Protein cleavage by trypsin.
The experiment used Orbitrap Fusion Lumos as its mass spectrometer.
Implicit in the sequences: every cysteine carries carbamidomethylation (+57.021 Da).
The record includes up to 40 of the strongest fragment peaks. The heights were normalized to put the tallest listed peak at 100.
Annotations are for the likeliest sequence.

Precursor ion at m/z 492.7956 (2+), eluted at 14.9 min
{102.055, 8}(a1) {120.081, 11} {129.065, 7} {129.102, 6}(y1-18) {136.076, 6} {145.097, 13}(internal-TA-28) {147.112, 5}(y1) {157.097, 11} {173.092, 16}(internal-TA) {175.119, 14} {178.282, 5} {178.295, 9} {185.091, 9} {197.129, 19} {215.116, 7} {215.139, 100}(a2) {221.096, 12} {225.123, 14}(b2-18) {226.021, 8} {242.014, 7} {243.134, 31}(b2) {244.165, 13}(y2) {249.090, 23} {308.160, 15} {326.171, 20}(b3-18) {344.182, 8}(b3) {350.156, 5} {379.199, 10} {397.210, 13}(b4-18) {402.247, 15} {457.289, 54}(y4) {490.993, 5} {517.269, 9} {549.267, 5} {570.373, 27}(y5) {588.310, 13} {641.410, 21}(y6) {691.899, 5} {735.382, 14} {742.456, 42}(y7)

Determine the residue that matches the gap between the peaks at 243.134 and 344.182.
The interval measures 101.048 and matches threonine (T), residue mass 101.048.

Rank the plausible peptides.
ELTALGRPK, confident, 99%

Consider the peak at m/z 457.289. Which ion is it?
m/z 457.289 = y4; the last 4 residues (GRPK), charge 1+.

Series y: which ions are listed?
y1, y2, y4, y5, y6 and y7.

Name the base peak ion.
m/z 215.139 is due to a2, that is, the first 2 residues (EL), charge 1+, minus CO.

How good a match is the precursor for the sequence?
Error in ppm: +0.3 (calculated m/z 492.7955).